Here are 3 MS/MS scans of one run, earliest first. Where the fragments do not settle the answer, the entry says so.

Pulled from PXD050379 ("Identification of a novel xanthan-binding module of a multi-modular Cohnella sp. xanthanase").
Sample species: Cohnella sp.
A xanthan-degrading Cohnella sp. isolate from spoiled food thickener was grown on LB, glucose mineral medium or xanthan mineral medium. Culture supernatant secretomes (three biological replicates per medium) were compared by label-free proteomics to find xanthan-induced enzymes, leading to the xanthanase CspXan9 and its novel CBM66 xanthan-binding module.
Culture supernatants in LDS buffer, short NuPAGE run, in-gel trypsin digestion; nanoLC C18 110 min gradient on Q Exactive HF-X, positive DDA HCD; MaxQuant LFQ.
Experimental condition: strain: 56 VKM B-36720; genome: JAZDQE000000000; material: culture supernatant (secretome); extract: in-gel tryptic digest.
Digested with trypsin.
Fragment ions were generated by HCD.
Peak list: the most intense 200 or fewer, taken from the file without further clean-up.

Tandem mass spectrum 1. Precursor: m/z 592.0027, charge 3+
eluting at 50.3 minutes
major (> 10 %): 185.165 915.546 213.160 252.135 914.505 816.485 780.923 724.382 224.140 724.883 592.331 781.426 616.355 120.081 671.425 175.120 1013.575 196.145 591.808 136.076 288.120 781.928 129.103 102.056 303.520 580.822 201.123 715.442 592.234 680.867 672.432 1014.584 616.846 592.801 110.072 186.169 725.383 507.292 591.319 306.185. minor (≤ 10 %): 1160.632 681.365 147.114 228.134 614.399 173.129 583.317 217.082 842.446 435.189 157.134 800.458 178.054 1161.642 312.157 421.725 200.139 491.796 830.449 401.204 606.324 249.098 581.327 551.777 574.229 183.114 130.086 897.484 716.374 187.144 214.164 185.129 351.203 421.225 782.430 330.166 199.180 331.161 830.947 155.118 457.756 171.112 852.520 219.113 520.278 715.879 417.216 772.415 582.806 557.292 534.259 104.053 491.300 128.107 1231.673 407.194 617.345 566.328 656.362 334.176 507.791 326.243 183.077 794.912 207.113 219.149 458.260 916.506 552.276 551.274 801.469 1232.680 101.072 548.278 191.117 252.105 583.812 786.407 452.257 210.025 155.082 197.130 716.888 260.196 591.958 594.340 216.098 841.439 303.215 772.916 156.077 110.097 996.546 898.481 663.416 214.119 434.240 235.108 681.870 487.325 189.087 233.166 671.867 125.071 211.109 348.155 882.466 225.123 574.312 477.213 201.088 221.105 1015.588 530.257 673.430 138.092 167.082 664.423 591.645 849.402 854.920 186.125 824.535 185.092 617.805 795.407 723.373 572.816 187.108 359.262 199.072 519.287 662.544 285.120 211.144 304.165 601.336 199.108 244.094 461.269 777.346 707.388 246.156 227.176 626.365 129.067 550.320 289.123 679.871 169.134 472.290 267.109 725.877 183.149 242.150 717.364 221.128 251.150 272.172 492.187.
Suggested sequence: LVISEAFVNEGPTLKR with an M+1 precursor (99%)
Intensity explained: 51% | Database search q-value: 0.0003 | Source protein: Large ribosomal subunit protein uL22 (rplV, A0ABT6T990) | Precursor neutral mass: 1772.986 Da (M+1 peak) | Residues the ladder does not order: P12-L14
Assignments:
| m/z | ion |
|---|---|
| 175.120 | y1 |
| 303.215 | y2 |
| 614.399 | y5 |
| 671.425 | y6 |
| 800.458 | y7 |
| 914.505 | y8 |
| 457.756 | y8^2+ |
| 1013.575 | y9 |
| 507.292 | y9^2+ |
| 1160.632 | y10 |
| 580.822 | y10^2+ |
| 1231.673 | y11 |
| 616.355 | y11^2+ |
| 680.867 | y12^2+ |
| 724.382 | y13^2+ |
| 780.923 | y14^2+ |
| 830.449 | y15^2+ |
| 213.160 | b2 |
| 326.243 | b3 |
| 200.139 | y3-NH3^2+ |
| 897.484 | y8-NH3 |
| 996.546 | y9-NH3 |
| 671.867 | y12-H2O^2+ |
| 715.879 | y13-NH3^2+ |
| 772.415 | y14-NH3^2+ |
| 185.165 | a2 |
| 155.082 | int GP |
| 171.112 | int PT-CO |
| 173.129 | int IS-CO |
| 183.077 | int EA-H2O |
| 183.114 | int IS-H2O |
| 186.125 | int VN-CO |
| 189.087 | int SE-CO |
| 191.117 | int AF-CO |
| 199.072 | int SE-H2O |
| 199.108 | int PT |
| 201.088 | int EA |
| 201.123 | int IS |
| 214.119 | int VN |
| 216.098 | int NE-CO |
| 217.082 | int SE |
| 219.113 | int AF |
| 244.094 | int NE |
| 288.120 | int SEA |
| 312.157 | int ISE-H2O |
| 330.166 | int ISE |
| 348.155 | int EAF |
| 401.204 | int ISEA |
| 435.189 | int SEAF |
| 102.056 | E immonium |
| 120.081 | F immonium |
| 186.169 | a2 isotope |
| 214.164 | b2 isotope |
| 289.123 | int SEA isotope |
| 458.260 | y8^2+ isotope |
| 507.791 | y9^2+ isotope |
| 581.327 | y10^2+ isotope |
| 672.432 | y6 isotope |
| 673.430 | y6 2nd isotope |
| 681.365 | y12^2+ isotope |
| 681.870 | y12^2+ 2nd isotope |
| 724.883 | y13^2+ isotope |
| 725.383 | y13^2+ 2nd isotope |
| 772.916 | y14-NH3^2+ isotope |
| 781.426 | y14^2+ isotope |
| 781.928 | y14^2+ 2nd isotope |
| 782.430 | y14^2+ 3rd isotope |
| 830.947 | y15^2+ isotope |
| 898.481 | y8-NH3 isotope |
| 1014.584 | y9 isotope |
| 1015.588 | y9 2nd isotope |
| 1161.642 | y10 isotope |
| 1232.680 | y11 isotope |

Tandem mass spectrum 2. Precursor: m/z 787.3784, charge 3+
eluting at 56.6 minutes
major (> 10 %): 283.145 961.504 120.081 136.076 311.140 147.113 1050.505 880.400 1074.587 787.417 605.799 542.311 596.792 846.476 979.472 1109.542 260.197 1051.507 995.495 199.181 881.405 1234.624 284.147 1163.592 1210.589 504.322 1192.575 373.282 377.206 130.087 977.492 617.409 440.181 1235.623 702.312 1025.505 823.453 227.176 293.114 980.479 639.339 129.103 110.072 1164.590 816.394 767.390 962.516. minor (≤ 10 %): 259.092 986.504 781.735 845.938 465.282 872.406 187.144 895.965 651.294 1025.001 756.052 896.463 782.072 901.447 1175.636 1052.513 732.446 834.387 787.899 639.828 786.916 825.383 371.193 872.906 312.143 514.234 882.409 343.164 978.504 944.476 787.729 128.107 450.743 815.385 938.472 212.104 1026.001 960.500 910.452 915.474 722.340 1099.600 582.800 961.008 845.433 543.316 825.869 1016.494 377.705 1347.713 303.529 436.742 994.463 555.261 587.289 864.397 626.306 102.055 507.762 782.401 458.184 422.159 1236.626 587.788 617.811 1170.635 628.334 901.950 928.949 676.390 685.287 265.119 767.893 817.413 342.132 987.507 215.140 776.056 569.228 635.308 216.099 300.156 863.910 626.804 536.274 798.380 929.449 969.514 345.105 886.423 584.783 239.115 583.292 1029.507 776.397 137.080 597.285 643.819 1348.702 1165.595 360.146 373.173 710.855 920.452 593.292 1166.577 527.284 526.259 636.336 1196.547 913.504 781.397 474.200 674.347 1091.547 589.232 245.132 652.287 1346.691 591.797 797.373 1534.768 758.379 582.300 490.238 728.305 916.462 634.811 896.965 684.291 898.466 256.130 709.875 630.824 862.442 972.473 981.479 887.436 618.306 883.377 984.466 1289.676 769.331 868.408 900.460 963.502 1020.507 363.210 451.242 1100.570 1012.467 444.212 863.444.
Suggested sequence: FYEETGVDALAIAVGTAHGM(ox)YK with an M+1 precursor (90%)
Intensity explained: 41% | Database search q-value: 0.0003 | Source protein: Class II fructose-1,6-bisphosphate aldolase (fba, A0ABT6TRJ3) | Precursor neutral mass: 2359.113 Da (M+1 peak) | Residues the ladder does not order: F1-Y2, G6-V7, G15-T16, G19-Y21
Assignments:
| m/z | ion |
|---|---|
| 147.113 | y1 |
| 514.234 | y4 |
| 651.294 | y5 |
| 722.340 | y6 |
| 880.400 | y8 |
| 979.472 | y9 |
| 490.238 | y9^2+ |
| 1050.505 | y10 |
| 1163.592 | y11 |
| 582.300 | y11^2+ |
| 1234.624 | y12 |
| 617.811 | y12^2+ |
| 1347.713 | y13 |
| 709.875 | y14^2+ |
| 767.390 | y15^2+ |
| 845.433 | y17^2+ |
| 895.965 | y18^2+ |
| 1025.001 | y20^2+ |
| 311.140 | b2 |
| 440.181 | b3 |
| 569.228 | b4 |
| 1196.547 | b11 |
| 129.103 | y1-H2O |
| 130.087 | y1-NH3 |
| 915.474 | y9-CH4SO |
| 986.504 | y10-CH4SO |
| 1170.635 | y12-CH4SO |
| 758.379 | y15-H2O^2+ |
| 1016.494 | b20-H2O^2+ |
| 283.145 | a2 |
| 300.156 | int DAL |
| 343.164 | int GVDA |
| 371.193 | int DALA |
| 373.173 | int TGVD |
| 422.159 | int YEE |
| 102.055 | E immonium |
| 110.072 | H immonium |
| 120.081 | F immonium |
| 136.076 | Y immonium |
| 137.080 | Y immonium isotope |
| 284.147 | a2 isotope |
| 312.143 | b2 isotope |
| 582.800 | y11^2+ isotope |
| 767.893 | y15^2+ isotope |
| 845.938 | y17^2+ isotope |
| 881.405 | y8 isotope |
| 882.409 | y8 2nd isotope |
| 896.463 | y18^2+ isotope |
| 896.965 | y18^2+ 2nd isotope |
| 980.479 | y9 isotope |
| 981.479 | y9 2nd isotope |
| 987.507 | y10-CH4SO isotope |
| 1025.505 | y20^2+ isotope |
| 1026.001 | y20^2+ 2nd isotope |
| 1051.507 | y10 isotope |
| 1052.513 | y10 2nd isotope |
| 1164.590 | y11 isotope |
| 1165.595 | y11 2nd isotope |
| 1235.623 | y12 isotope |
| 1236.626 | y12 2nd isotope |

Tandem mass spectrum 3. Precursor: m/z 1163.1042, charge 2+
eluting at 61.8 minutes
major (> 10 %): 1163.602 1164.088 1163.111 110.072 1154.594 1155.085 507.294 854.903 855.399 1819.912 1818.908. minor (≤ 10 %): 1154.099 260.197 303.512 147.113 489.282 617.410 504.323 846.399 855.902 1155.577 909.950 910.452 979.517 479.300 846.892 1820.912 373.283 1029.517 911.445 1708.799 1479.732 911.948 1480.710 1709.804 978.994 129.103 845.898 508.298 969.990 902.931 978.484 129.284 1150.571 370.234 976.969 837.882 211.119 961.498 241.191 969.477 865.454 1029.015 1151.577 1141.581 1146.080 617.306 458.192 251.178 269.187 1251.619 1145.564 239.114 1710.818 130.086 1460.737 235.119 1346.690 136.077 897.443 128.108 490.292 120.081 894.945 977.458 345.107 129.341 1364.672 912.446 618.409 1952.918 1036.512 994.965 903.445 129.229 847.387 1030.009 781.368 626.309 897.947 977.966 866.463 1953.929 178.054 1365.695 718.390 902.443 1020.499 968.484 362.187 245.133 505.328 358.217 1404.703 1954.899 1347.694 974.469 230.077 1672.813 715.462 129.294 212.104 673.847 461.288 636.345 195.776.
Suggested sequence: not identified
Precursor neutral mass: 2324.194 Da